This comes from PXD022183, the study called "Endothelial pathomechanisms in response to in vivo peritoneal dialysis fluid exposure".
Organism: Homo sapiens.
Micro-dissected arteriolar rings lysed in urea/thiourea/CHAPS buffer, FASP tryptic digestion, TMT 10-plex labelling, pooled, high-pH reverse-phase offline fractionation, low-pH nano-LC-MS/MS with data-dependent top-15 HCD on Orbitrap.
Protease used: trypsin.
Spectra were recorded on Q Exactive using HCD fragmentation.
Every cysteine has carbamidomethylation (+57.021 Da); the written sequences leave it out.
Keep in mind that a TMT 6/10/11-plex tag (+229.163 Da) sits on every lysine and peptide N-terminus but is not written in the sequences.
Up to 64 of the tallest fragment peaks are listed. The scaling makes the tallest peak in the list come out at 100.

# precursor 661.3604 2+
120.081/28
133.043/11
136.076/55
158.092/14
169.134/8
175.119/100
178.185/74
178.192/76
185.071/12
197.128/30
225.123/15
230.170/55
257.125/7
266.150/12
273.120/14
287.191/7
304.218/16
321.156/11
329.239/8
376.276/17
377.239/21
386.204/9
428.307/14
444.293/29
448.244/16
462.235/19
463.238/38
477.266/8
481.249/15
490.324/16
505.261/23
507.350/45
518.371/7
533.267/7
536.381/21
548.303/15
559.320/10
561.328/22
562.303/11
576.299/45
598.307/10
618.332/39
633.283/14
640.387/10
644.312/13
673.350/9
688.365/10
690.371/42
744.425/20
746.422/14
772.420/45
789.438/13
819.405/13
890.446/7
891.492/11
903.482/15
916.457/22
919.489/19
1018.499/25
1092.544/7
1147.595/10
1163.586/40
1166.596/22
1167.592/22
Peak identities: 175.12 is y1 +R | 746.42 is y6 | 287.19 is b1 +G | 505.26 is b2 +W[Dioxidation] | 576.30 is b3 +A | 673.35 is b4 +P | 772.42 is b5 +V | 919.49 is b6 +F | 1147.60 is b8 +LD | 158.09 is y1-17 | 273.12 is y2-17 | 386.20 is y3-17 | 533.27 is y4-17 | 1018.50 is y8-17 | 477.27 is a2 | 548.30 is a3 | 744.43 is a5 | 891.49 is a6 | 120.08 is Imm-F | 230.17 is intact tag
Best candidate: GW[Dioxidation]APVFLDR (90%)
PTMs: dioxidation on W2
Precursor error: +2.5 ppm
Intensity explained: 34%
Bonds covered: 7 of 8
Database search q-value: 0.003
Neutral mass: 1320.706 Da